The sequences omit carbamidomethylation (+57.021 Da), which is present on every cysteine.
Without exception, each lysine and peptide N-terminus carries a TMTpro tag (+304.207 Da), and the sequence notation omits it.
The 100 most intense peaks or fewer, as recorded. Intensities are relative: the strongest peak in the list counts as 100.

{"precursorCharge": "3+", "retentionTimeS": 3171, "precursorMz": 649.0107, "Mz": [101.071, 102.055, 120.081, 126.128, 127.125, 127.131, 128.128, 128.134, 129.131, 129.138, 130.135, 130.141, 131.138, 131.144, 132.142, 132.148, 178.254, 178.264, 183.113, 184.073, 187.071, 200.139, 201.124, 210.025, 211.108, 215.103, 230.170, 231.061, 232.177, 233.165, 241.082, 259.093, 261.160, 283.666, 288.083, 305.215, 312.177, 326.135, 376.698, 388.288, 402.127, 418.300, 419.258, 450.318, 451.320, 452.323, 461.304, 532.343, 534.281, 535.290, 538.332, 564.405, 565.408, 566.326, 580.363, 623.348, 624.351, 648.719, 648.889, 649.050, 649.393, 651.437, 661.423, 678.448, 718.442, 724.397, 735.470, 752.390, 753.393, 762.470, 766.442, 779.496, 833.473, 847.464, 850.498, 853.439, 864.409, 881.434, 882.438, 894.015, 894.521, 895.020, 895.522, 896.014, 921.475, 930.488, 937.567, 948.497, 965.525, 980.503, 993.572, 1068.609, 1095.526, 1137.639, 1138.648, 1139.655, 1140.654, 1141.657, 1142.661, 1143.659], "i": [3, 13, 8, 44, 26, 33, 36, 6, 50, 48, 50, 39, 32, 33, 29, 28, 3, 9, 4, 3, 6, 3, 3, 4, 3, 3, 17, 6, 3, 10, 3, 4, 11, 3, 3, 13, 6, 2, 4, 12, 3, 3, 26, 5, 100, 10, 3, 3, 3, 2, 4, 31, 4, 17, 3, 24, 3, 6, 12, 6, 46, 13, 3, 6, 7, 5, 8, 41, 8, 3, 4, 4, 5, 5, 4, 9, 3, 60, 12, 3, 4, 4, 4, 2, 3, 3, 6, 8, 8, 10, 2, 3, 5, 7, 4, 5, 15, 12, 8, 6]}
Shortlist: {"NFGEEVDDGNLK": 0.99}
Mods: only the fixed ones
Chemical formula: C72[13C]14H135N17[15N]4O29
Calculated mass: 1944.0086 Da
Error: +0.9 ppm
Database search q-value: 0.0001
Observed mass: 1944.010 Da
Residues the ladder does not order: none
Peak labels:
- E immonium, 102.055
- F immonium, 120.081
- reporter, 126.128
- reporter, 127.125
- reporter, 127.131
- reporter, 128.128
- reporter, 128.134
- reporter, 129.131
- reporter, 129.138
- reporter, 130.135
- reporter, 130.141
- reporter, 131.138
- reporter, 131.144
- reporter, 132.142
- reporter, 132.148
- internal-GE, 187.071
- internal-VD, 215.103
- internal-DD, 231.061
- internal-EE-H2O, 241.082
- internal-EE, 259.093
- internal-DDG, 288.083
- intact tag, 305.215
- internal-DDGN, 402.127
- b_1, 419.258
- y_1, 451.320
- y_1 M+1, 452.323
- a_2, 538.332
- y_2, 564.405
- y_2 M+1, 565.408
- b_2, 566.326
- b_3, 623.348
- b_3 M+1, 624.351
- y_3-NH3, 661.423
- y_3, 678.448
- y_4-NH3, 718.442
- a_4, 724.397
- y_4, 735.470
- b_4, 752.390
- b_4 M+1, 753.393
- y_5-NH3, 833.473
- y_5, 850.498
- a_5, 853.439
- b_5-NH3, 864.409
- b_5, 881.434
- b_5 M+1, 882.438
- y_6-NH3, 948.497
- y_6, 965.525
- b_6, 980.503
- b_7, 1095.526

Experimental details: Species sampled: Mus musculus. Sample details: material: heart. The proteins had been digested by trypsin. The instrument in this experiment was Orbitrap Fusion Lumos; ions were fragmented by HCD.